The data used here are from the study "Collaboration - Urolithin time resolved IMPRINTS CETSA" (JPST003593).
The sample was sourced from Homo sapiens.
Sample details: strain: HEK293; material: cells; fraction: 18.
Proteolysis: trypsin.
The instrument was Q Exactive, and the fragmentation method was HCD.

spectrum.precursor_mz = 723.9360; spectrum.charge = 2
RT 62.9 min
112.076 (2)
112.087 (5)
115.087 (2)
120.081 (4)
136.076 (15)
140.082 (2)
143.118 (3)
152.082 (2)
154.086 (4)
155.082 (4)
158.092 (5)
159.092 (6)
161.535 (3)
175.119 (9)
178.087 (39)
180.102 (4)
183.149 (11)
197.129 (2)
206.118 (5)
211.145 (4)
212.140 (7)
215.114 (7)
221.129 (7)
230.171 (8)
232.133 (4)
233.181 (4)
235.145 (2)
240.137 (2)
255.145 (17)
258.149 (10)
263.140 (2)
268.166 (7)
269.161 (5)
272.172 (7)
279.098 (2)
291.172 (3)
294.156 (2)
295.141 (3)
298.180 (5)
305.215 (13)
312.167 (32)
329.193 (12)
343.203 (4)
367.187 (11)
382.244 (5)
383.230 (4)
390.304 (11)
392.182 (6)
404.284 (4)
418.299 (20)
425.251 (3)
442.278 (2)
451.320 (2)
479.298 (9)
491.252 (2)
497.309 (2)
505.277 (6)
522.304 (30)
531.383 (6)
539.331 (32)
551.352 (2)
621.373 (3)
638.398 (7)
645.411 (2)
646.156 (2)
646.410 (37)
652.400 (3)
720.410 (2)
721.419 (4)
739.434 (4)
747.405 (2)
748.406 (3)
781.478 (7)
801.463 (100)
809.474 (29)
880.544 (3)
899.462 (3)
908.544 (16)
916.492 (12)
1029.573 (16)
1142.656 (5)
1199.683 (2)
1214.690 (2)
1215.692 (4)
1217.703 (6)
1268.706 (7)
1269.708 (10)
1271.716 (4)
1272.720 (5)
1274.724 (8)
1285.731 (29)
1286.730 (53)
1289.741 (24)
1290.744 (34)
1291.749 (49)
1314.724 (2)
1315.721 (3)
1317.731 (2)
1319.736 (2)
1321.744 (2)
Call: (tmtpro)-LLDYVPIGPR
Est. probability: 99%
Theoretical neutral mass: 1445.8567 Da
Error: +0.5 ppm
Share of listed intensity explained: 51%
Cleavages seen: 9 of 9
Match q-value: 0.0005
From protein: Vesicle-fusing ATPase (NSF, P46459)
Species: Homo sapiens
Order not fixed by the main ion series: none
Fragment assignments:
mz,ion
175.119,y1
272.172,y2
329.193,y3
442.278,y4
539.331,y5
638.398,y6
801.463,y7
916.492,y8
1029.573,y9
418.299,b1
531.383,b2
646.410,b3
809.474,b4
908.544,b5
158.092,y1-NH3
255.145,y2-NH3
312.167,y3-NH3
425.251,y4-NH3
522.304,y5-NH3
621.373,y6-NH3
899.462,y8-NH3
390.304,a1
781.478,a4
880.544,a5
155.082,int GP
183.149,int PI-CO
197.129,int VP
211.145,int PI
235.145,int YV-CO
263.140,int YV
268.166,int PIG
279.098,int DY
392.182,int LDY
491.252,int LDYV
112.087,R-NH3 immonium
136.076,Y immonium
305.215,whole tag